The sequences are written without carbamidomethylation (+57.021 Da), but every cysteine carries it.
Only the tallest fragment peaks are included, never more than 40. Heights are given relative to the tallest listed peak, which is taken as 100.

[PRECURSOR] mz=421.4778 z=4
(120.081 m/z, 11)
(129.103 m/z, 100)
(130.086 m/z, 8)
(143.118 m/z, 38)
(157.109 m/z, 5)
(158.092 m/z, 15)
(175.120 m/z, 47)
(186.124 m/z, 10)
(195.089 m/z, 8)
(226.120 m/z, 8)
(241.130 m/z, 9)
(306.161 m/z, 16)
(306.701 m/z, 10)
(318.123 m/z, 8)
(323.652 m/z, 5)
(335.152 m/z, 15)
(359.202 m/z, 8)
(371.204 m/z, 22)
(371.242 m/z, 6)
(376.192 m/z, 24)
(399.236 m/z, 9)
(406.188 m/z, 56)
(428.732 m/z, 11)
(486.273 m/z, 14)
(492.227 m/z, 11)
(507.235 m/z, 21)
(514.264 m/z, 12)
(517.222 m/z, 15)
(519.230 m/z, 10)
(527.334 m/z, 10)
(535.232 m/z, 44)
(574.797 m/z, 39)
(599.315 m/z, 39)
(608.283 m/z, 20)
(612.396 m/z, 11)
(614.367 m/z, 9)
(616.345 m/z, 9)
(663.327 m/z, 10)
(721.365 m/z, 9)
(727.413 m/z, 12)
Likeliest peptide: GLGKGHKFHLTMGGSR - 90%
Chemical formula: C73H119N25O19S
Monoisotopic mass: 1681.8835 Da
Precursor error: -0.8 ppm
Bond coverage: 5 of 15
Taxon: Salmo salar
Precursor neutral mass: 1681.882 Da
What each peak is: 120.08 -> F immonium; 143.12 -> a2; 157.11 -> y1-H2O; 158.09 -> y1-NH3; 175.12 -> y1; 376.19 -> y4; 507.24 -> y5; 608.28 -> y6; 721.37 -> y7

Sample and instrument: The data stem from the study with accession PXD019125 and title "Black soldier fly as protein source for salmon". The analysed material came from Salmo salar. The digestion used trypsin. MS instrument: Q Exactive | fragmentation: HCD.